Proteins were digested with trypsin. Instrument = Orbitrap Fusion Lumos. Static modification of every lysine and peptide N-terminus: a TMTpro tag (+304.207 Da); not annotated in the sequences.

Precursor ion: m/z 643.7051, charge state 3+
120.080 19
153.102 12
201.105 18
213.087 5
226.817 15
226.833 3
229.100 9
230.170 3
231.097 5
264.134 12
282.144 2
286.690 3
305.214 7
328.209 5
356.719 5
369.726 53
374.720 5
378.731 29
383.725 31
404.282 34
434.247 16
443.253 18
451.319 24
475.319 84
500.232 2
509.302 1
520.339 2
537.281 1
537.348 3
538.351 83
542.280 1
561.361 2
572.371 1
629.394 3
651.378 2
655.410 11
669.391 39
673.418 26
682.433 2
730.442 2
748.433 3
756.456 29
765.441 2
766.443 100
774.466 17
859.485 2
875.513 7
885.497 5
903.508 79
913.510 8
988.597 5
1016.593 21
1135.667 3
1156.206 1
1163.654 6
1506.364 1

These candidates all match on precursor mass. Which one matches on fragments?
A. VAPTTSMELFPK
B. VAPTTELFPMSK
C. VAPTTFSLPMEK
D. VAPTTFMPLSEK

Choice B (VAPTTELFPMSK). Matched fragment ions of the b and y series: 6 for A, 14 for B, 6 for C and 6 for D.

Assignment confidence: high
Identified fragments:
120.080: immonium F
201.105: int PM-CO
213.087: int TE-H2O
229.100: int PM
231.097: int TE
305.214: whole tag
374.720: y(4)-H2O++
383.725: y(4)++
404.282: b(1)
451.319: y(1)
475.319: b(2)
520.339: y(2)-H2O
538.351: y(2)
542.280: int PTTEL
572.371: b(3)
651.378: y(3)-H2O
655.410: b(4)-H2O
669.391: y(3)
673.418: b(4)
748.433: y(4)-H2O
756.456: b(5)-H2O
766.443: y(4)
774.466: b(5)
875.513: a(6)
885.497: b(6)-H2O
903.508: b(6)
913.510: y(5)
988.597: a(7)
1016.593: b(7)
1135.667: a(8)
1163.654: b(8)